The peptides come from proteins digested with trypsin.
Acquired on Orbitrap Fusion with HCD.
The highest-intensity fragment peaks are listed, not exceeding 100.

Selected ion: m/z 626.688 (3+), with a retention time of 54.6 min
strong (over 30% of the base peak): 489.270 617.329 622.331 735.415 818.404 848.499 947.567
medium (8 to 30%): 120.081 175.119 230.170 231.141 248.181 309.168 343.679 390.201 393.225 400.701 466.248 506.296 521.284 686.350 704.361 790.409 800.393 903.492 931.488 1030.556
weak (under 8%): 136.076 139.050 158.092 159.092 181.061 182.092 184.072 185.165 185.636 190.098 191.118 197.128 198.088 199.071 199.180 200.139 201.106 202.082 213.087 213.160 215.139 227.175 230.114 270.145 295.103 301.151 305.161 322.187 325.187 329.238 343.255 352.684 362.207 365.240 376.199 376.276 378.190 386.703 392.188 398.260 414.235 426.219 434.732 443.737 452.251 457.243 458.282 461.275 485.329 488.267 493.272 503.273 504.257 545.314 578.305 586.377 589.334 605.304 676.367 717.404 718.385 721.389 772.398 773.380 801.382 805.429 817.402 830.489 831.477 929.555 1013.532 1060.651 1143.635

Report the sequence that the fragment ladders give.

Precursor: m/z 626.688; charge: 3+; neutral mass: 1877.042 Da.

The y ions, taken from the C-terminus, build up from water plus a proton (19.018):
y1 175.119: +156.101 = R
y2 322.187: +147.068 = F
y3 393.225: +71.038 = A
y4 521.284: +128.059 = Q
y5 622.331: +101.047 = T
y6 735.415: +113.084 = L/I
y7 848.499: +113.084 = L/I
y8 947.567: +99.068 = V
y9 1060.651: +113.084 = L/I
Last y ion to whole peptide (MH+): 817.40 = a gap, left open

Here is the b series, read from the N-terminus and starting from a proton (1.007):
b1 390.201: +389.194 = C(+57.02) with the terminal +229.16
b2 489.270: +99.069 = V
b3 617.329: +128.059 = Q
b4 704.361: +87.032 = S
b5 818.404: +114.043 = N
b6 931.488: +113.084 = L/I
b7 1030.556: +99.068 = V
b8 1143.635: +113.079 = L/I

With a calculated mass of 1877.040 Da, [+229.1629]-C[+57.0215]VQSNIVLLTQAFR is the matched peptide. These steps cannot tell L from I.

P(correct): 0.99
Matched peaks:
mz,ion
120.081,imm(F)
158.092,y1-NH3
175.119,y1
184.072,int SN-H2O
185.165,int IV-CO
197.128,int LT-H2O
199.180,int LL-CO
202.082,int SN
213.160,int IV
215.139,int LT
227.175,int LL
230.114,int TQ
230.170,intact tag
301.151,int TQA
305.161,y2-NH3
322.187,y2
362.207,a1
376.199,y3-NH3
390.201,b1
393.225,y3
414.235,int SNIV
461.275,a2
489.270,b2
503.273,y4-H2O
504.257,y4-NH3
521.284,y4
589.334,a3
605.304,y5-NH3
617.329,b3
622.331,y5
676.367,a4
686.350,b4-H2O
704.361,b4
717.404,y6-H2O
718.385,y6-NH3
735.415,y6
790.409,a5
800.393,b5-H2O
801.382,b5-NH3
818.404,b5
830.489,y7-H2O
831.477,y7-NH3
848.499,y7
903.492,a6
929.555,y8-H2O
931.488,b6
947.567,y8
1013.532,b7-NH3
1030.556,b7
1060.651,y9
1143.635,b8